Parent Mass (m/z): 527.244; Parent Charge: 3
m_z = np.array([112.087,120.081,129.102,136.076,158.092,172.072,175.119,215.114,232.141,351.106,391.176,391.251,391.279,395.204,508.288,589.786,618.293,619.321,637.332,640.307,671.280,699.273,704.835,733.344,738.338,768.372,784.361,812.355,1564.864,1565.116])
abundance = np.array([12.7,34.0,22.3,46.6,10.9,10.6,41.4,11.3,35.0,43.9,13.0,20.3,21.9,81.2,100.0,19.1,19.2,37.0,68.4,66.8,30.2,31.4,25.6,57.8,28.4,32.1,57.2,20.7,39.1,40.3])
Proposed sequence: no reliable match

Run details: The material is from Rattus norvegicus. Sample details: method: nanoLC-MS/MS, data-dependent acquisition, label-free. The digest was prepared with trypsin.